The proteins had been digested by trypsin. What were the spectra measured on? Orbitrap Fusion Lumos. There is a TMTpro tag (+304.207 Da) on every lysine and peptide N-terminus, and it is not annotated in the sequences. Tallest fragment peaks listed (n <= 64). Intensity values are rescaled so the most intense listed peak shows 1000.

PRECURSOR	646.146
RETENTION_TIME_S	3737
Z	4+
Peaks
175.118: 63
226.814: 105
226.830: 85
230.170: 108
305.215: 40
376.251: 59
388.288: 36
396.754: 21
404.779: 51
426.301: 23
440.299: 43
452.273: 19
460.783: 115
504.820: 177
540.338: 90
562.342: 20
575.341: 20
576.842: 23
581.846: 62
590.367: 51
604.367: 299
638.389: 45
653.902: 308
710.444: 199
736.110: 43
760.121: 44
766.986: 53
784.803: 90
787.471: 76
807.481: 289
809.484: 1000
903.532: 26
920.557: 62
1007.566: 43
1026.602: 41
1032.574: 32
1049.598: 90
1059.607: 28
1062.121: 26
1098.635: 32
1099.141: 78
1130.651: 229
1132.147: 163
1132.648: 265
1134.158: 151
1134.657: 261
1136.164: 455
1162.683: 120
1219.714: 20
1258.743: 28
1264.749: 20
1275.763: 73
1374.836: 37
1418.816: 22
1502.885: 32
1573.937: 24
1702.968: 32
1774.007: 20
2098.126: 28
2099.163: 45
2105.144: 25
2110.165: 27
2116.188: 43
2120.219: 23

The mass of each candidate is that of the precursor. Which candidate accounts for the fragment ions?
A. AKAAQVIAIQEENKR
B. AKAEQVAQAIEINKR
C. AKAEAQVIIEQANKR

Answer: C
Totals of matched b and y ions: 7 for A, 13 for B and 25 for C.

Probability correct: 99%
Peak identities:
175.118 → y1
305.215 → intact tag
376.251 → b1
396.754 → y4++
404.779 → b2++
440.299 → b3++
452.273 → y5-NH3++
460.783 → y5++
504.820 → b4++
540.338 → b5++
581.846 → y7++
604.367 → b6++
638.389 → y8++
653.902 → b7++
710.444 → b8++
736.110 → y14+++
766.986 → b9++
787.471 → y11++
903.532 → y5-NH3
920.557 → y5
1032.574 → y6-NH3
1049.598 → y6
1162.683 → y7
1258.743 → y8-NH3
1275.763 → y8
1374.836 → y9
1502.885 → y10
1573.937 → y11
1702.968 → y12
1774.007 → y13